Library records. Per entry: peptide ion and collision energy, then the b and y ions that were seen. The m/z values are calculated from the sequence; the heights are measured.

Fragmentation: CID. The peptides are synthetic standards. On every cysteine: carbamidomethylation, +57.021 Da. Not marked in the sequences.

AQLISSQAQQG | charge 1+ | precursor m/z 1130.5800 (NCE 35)
426.271 / 2 [b4+]
513.303 / 4 [b5+]
531.252 / 5 [y5+]
600.335 / 5 [b6+]
618.284 / 8 [y6+]
705.316 / 21 [y7+]
728.394 / 23 [b7+]
799.431 / 42 [b8+]
818.400 / 9 [y8+]
927.489 / 54 [b9+]
931.484 / 14 [y9+]
1055.548 / 100 [b10+]

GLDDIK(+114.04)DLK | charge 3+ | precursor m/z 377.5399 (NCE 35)
130.602 / 3 [y2++]
147.113 / 7 [y1+]
171.113 / 15 [b2+]
260.197 / 18 [y2+]
286.140 / 3 [b3+]
309.184 / 5 [y4++]
365.727 / 11 [y5++]
401.167 / 10 [b4+]
423.240 / 11 [y6++]
436.211 / 5 [b7++]
480.753 / 100 [y7++]
492.753 / 2 [b8++]
514.251 / 3 [b5+]
537.295 / 4 [y8++]
617.362 / 5 [y4+]
730.446 / 1 [y5+]

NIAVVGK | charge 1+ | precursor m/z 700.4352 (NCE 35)
204.134 / 3 [y2+]
228.134 / 32 [b2+]
299.171 / 73 [b3+]
303.203 / 50 [y3+]
398.240 / 100 [b4+]
402.271 / 29 [y4+]
473.308 / 32 [y5+]
497.308 / 37 [b5+]
554.330 / 22 [b6+]
586.392 / 9 [y6+]

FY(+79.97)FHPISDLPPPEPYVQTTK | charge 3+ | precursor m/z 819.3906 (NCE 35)
338.120 / 1 [b4++]
391.105 / 4 [b2+]
418.729 / 3 [y7++]
477.267 / 2 [y4+]
486.704 / 3 [b7++]
531.777 / 3 [y9++]
538.174 / 2 [b3+]
544.218 / 4 [b8++]
576.335 / 1 [y5+]
580.303 / 17 [y10++]
600.760 / 6 [b9++]
628.830 / 100 [y11++]
649.286 / 27 [b10++]
675.233 / 6 [b4+]
685.372 / 4 [y12++]
697.813 / 6 [b11++]
739.398 / 6 [y6+]
742.885 / 4 [y13++]
746.339 / 6 [b12++]
786.401 / 24 [y14++]
810.860 / 15 [b13++]
836.451 / 8 [y7+]
842.943 / 3 [y15++]
885.370 / 8 [b6+]
891.470 / 5 [y16++]
940.918 / 4 [b15++]
965.494 / 2 [y8+]
972.402 / 3 [b7+]
990.453 / 2 [b16++]
1033.533 / 2 [y18++]
1054.482 / 5 [b17++]
1062.547 / 13 [y9+]
1087.428 / 6 [b8+]
1105.006 / 2 [b18++]
1155.048 / 3 [y19++]
1159.599 / 25 [y10+]
1200.513 / 47 [b9+]
1256.652 / 9 [y11+]
1297.565 / 4 [b10+]
1394.618 / 1 [b11+]
1491.671 / 1 [b12+]

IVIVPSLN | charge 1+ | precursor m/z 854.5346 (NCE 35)
326.244 / 3 [b3+]
425.312 / 6 [b4+]
430.230 / 100 [y4+]
522.365 / 1 [b5+]
529.298 / 14 [y5+]
609.397 / 4 [b6+]
642.382 / 7 [y6+]
722.481 / 29 [b7+]

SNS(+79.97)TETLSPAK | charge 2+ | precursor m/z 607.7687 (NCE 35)
202.082 / 8 [b2+]
218.150 / 2 [y2+]
315.203 / 32 [y3+]
369.081 / 3 [b3+]
402.235 / 71 [y4+]
470.128 / 2 [b4+]
515.319 / 15 [y5+]
564.253 / 6 [y10++]
599.171 / 100 [b5+]
616.366 / 22 [y6+]
700.219 / 3 [b6+]
745.409 / 13 [y7+]
813.303 / 11 [b7+]
846.457 / 13 [y8+]
900.335 / 9 [b8+]
1013.455 / 12 [y9+]
1068.425 / 3 [b10+]

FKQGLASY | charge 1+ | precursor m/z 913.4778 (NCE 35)
276.171 / 4 [b2+]
404.229 / 10 [b3+]
453.234 / 1 [y4+]
461.251 / 2 [b4+]
510.256 / 2 [y5+]
574.335 / 35 [b5+]
638.314 / 22 [y6+]
645.372 / 75 [b6+]
732.404 / 100 [b7+]
766.409 / 7 [y7+]

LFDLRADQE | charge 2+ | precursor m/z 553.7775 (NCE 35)
261.160 / 30 [b2+]
276.119 / 9 [y2+]
376.187 / 21 [b3+]
391.146 / 5 [y3+]
416.222 / 6 [b7++]
423.701 / 3 [y7++]
462.183 / 10 [y4+]
480.251 / 34 [b8++]
489.271 / 7 [b4+]
497.235 / 9 [y8++]
618.284 / 18 [y5+]
645.372 / 17 [b5+]
716.409 / 9 [b6+]
731.368 / 18 [y6+]
831.436 / 27 [b7+]
846.395 / 100 [y7+]
959.495 / 27 [b8+]
993.464 / 7 [y8+]

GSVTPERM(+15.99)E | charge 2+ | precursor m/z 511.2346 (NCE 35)
244.129 / 3 [b3+]
295.096 / 3 [y2+]
339.150 / 5 [y5++]
345.177 / 41 [b4+]
389.674 / 18 [y6++]
437.708 / 9 [b8++]
439.208 / 13 [y7++]
442.230 / 1 [b5+]
451.197 / 4 [y3+]
482.724 / 9 [y8++]
571.272 / 3 [b6+]
580.240 / 2 [y4+]
677.292 / 100 [y5+]
727.373 / 4 [b7+]
778.340 / 30 [y6+]
874.409 / 3 [b8+]

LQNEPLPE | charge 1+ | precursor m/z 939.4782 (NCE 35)
358.197 / 1 [y3+]
455.250 / 44 [y4+]
485.235 / 17 [b4+]
582.288 / 2 [b5+]
584.293 / 4 [y5+]
695.372 / 100 [b6+]
698.336 / 8 [y6+]
792.425 / 6 [b7+]

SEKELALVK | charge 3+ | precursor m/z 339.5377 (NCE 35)
147.113 / 8 [y1+]
173.092 / 8 [b3++]
180.136 / 15 [y3++]
215.655 / 12 [y4++]
217.082 / 11 [b2+]
237.613 / 2 [b4++]
246.181 / 25 [y2+]
272.197 / 5 [y5++]
294.155 / 23 [b5++]
329.674 / 100 [b6++]
345.177 / 2 [b3+]
359.265 / 78 [y3+]
386.216 / 15 [b7++]
400.766 / 40 [y7++]
430.302 / 35 [y4+]
435.750 / 8 [b8++]
465.287 / 10 [y8++]
474.219 / 9 [b4+]
543.386 / 3 [y5+]
587.304 / 12 [b5+]
658.341 / 11 [b6+]